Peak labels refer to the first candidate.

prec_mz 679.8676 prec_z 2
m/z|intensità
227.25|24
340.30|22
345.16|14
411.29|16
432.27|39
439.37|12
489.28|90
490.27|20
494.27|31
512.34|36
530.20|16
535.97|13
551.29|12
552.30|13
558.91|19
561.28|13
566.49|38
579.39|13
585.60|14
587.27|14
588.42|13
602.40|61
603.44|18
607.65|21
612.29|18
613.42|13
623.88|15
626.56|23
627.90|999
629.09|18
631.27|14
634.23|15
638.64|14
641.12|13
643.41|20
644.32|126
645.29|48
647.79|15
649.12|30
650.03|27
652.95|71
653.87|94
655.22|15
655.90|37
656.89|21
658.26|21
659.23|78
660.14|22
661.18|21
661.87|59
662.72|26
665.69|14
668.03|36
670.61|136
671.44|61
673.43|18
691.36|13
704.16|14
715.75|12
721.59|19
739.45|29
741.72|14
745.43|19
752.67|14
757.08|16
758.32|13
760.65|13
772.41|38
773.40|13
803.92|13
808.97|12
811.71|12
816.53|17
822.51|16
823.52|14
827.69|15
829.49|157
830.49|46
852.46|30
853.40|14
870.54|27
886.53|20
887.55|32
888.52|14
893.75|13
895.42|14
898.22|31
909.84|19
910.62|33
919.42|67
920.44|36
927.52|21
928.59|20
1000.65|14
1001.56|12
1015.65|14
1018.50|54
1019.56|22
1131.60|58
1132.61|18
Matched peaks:
mz,ion
432.27,y4
489.28,y5 +G
602.40,y6 +I
772.41,y8 +GL
829.49,y9 +G
644.32,b7
870.54,b9 +LI
927.52,b10 +G
512.34,b5-H2O
739.45,b8-H2O
852.46,b9-H2O
670.61,parent-H2O 2+
490.27,y5 M+1
603.44,y6 M+1
645.29,b7 M+1
773.40,y8 M+1
830.49,y9 M+1
853.40,b9-H2O M+1
Top hit: ELTSVGGLIGGEAR
Probability correct: 99%
Molecular formula: C57H99N17O21 | Intensity explained: 25% | Backbone bonds with an ion: 6 of 13 | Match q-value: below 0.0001 | Observed mass: 1357.721 Da | Order not fixed by the main ion series: E1-V5, G11-R14

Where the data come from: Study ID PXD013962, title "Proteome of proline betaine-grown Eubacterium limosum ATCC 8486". The sample comes from Eubacterium limosum. Anaerobic cultures harvested at OD600 0.45; cryogrinding, RIPA and urea/thiourea lysis, TCA precipitation, trypsin digestion; 2D LC (high-pH C18, 8 fractions, then low-pH C18) on Orbitrap Fusion with CID/ETD ion-trap MS2. Conditions of this sample: strain: ATCC 8486; material: cells; medium: defined medium with 50 mM proline betaine; treatment: growth substrate proline betaine. Protease used: trypsin. Data were collected on Orbitrap Fusion. Fragment tolerance: 0.5 m/z.